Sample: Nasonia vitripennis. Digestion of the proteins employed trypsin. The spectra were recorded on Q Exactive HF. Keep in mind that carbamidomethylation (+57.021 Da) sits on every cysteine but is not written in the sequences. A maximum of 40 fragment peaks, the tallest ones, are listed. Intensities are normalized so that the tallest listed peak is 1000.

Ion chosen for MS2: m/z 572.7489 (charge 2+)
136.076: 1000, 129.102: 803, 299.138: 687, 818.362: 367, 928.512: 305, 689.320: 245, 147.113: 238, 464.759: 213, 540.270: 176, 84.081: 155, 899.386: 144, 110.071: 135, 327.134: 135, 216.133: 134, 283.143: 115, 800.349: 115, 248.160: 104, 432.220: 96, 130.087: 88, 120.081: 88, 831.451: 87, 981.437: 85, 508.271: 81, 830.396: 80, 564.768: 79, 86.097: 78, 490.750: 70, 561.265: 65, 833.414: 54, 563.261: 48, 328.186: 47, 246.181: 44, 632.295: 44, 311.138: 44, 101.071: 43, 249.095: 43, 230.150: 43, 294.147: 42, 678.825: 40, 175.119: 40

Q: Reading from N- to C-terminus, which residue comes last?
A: That is lysine (K).

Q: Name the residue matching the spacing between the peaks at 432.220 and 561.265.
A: Subtraction gives 129.045, which matches the residue mass of glutamate (E) (129.043).

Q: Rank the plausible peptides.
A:
- YYEGAEGNNK | 99%

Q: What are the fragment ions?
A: 147.11 is y(1) | 432.22 is y(4) | 561.27 is y(5) | 632.30 is y(6) | 689.32 is y(7) | 818.36 is y(8) | 327.13 is b(2) | 129.10 is y(1)-H2O | 130.09 is y(1)-NH3 | 800.35 is y(8)-H2O | 299.14 is a(2) | 84.08 is Imm-K-NH3 | 136.08 is Imm-Y

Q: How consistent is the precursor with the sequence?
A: The theoretical m/z is 572.7489, which gives an error of 0.0 ppm.

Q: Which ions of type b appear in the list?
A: b2.